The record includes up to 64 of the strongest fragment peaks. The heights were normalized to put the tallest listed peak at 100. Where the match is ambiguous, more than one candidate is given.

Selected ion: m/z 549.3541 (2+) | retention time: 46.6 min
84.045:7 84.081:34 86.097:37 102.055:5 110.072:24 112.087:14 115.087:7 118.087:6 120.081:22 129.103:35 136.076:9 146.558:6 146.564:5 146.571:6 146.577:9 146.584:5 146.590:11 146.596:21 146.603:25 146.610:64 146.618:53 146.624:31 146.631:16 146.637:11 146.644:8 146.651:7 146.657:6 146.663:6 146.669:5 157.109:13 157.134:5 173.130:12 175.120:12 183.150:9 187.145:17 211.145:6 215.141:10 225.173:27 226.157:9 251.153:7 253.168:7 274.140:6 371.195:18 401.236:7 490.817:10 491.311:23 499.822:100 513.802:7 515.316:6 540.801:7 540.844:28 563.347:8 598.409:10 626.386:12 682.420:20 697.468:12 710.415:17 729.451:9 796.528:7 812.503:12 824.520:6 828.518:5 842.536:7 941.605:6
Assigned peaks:
  84.08 imm. K-NH3
  86.10 imm. L/I
  112.09 imm. R-NH3
  118.09 y1
  253.17 b2-NH3
  401.24 b3
  490.82 b8++
  540.84 precursor-NH3++
  626.39 b5
  796.53 a7
  824.52 b7
  828.52 y7
  941.61 y8
First choice: RLMPKVVRV [fairly confident, 90%]
Elemental formula: C49H92N16O10S
Theoretical neutral mass: 1096.6903 Da
Error: +3.0 ppm
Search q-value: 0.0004
Neutral mass: 1096.694 Da
Residues the ladder does not order: P4-K5

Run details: Sample source (organism): Homo sapiens. Recorded for this sample: run type: fraction series; strain: SK-N-MC expressing HLA-A*02:01; material: cells; health: Ewing sarcoma; treatment: interferon gamma; dose: 100 IU/mL; time: 24 h; extract: HLA class I peptides (bb7.2 immunoprecipitation); fraction: 8. Note that the peptides were measured with no protease digestion. Note that the data were acquired on Orbitrap Fusion with HCD fragmentation.